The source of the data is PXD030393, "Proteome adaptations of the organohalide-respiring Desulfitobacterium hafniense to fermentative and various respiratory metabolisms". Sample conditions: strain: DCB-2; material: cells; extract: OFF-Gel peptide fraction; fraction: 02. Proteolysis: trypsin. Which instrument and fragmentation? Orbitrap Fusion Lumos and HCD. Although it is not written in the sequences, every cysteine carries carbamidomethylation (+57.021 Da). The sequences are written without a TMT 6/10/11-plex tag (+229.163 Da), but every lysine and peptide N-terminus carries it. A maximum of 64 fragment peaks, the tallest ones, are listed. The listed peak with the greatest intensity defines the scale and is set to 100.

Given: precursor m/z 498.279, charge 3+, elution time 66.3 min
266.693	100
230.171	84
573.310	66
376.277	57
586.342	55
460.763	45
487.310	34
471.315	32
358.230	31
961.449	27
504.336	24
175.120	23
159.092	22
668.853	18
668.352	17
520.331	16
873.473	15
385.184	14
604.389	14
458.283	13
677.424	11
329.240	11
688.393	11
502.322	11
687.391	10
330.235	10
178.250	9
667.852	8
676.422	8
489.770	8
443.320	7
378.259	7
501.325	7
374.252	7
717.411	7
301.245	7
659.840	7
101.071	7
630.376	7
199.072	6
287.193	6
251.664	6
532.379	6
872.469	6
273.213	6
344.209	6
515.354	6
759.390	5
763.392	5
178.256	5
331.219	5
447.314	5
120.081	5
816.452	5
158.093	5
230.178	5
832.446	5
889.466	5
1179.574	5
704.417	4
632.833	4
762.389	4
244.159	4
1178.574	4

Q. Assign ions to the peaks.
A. y1-NH3 (158.093), imm(W) (159.092), y1 (175.120), tag ion (230.171), y2++ (266.693), a1 (301.245), b1 (329.240), b2 (458.283), y5++ (460.763), y2-NH3 (515.354), y2 (532.379), b3 (573.310), y3-NH3 (630.376), y4-NH3 (717.411), b4 (759.390), b6 (961.449)

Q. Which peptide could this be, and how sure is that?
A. VEDWSDKR
Confidence: 99%
Also possible: none in contention

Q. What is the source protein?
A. 4Fe-4S ferredoxin iron-sulfur binding domain-containing protein (Dhaf_4394, B8FVJ7), residues 90 to 97.

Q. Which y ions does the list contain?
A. y1, y2 and y5.